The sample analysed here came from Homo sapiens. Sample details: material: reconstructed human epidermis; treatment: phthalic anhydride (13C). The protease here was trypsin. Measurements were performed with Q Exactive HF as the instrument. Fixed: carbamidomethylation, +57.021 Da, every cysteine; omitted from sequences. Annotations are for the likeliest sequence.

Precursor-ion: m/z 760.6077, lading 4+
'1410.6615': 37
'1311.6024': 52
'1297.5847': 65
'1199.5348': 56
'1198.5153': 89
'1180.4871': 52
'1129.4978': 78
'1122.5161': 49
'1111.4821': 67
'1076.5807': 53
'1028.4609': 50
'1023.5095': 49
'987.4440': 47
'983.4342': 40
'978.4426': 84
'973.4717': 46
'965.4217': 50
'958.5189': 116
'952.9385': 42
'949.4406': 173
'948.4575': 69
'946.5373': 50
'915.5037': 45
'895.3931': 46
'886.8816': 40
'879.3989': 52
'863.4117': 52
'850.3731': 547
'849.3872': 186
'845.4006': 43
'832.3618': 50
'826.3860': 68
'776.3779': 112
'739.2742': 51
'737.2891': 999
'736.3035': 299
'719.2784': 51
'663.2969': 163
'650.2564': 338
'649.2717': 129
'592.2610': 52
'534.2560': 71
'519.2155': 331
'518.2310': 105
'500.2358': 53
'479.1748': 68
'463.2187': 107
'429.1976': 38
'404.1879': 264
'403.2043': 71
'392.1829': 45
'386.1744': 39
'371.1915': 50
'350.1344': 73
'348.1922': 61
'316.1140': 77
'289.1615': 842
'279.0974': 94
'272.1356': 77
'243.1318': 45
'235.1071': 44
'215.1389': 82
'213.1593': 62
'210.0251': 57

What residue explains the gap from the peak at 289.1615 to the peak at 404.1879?
The peaks are 115.0264 apart, matching asparagine (N) with deamidation with residue mass 115.0269.

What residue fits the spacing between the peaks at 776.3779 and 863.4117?
The difference is 87.0338, which corresponds to serine (S), residue mass 87.0320.

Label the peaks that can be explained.
y2 289.1615, y3 404.1879, y4 519.2155, y5 650.2564, y6 737.2891, y7 850.3731, y8 949.4406, b3 348.1922, b4 463.2187, b5 534.2560, b6 663.2969, b7 776.3779, b8 863.4117, b10 1122.5161, b17 2+ 952.9385, y2-NH3 272.1356, y6-H2O 719.2784, y7-H2O 832.3618, b8-H2O 845.4006, b9-H2O 973.4717, b18-H2O 2+ 987.4440, internal VL 213.1593, internal EL-CO 215.1389, internal EL 243.1318, internal YD 279.0974, internal DAE 316.1140, internal YDA 350.1344, internal LYD 392.1829, internal DAEL 429.1976, internal YDAE 479.1748

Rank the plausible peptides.
1. ALYDAELSQMQTHISDTSVVLSMDN(+0.98)NR: 0.98

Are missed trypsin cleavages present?
No site was missed.